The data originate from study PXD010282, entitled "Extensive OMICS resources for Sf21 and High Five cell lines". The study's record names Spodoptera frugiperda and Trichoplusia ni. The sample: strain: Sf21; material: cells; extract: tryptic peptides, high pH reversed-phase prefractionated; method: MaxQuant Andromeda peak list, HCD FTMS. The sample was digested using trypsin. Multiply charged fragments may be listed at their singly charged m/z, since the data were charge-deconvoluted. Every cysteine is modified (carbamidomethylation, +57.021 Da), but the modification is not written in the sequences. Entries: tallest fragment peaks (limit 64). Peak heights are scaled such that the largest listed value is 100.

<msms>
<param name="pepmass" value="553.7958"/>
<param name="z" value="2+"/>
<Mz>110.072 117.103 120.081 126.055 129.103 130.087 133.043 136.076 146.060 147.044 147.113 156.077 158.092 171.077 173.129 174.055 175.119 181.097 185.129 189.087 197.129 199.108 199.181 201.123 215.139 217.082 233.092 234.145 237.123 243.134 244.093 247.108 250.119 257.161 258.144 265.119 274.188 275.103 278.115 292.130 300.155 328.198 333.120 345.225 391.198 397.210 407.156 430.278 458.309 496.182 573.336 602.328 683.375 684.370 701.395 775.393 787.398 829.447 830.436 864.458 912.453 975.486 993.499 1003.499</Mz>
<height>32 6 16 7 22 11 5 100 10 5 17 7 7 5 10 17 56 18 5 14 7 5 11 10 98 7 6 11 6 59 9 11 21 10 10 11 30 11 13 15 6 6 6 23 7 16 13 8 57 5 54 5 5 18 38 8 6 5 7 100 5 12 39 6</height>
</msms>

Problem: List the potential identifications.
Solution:
  IEYQDIAVR | 99%

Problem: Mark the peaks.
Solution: 136.076 = Y immonium, 158.092 = y(1)-NH3, 175.119 = y(1), 185.129 = int IA, 215.139 = a(2), 243.134 = b(2), 244.093 = int QD, 257.161 = y(2)-NH3, 274.188 = y(2), 292.130 = int YQ, 300.155 = int DIA, 328.198 = y(3)-NH3, 345.225 = y(3), 407.156 = int YQD, 458.309 = y(4), 573.336 = y(5), 684.370 = y(6)-NH3, 701.395 = y(6), 864.458 = y(7), 975.486 = y(8)-H2O, 993.499 = y(8)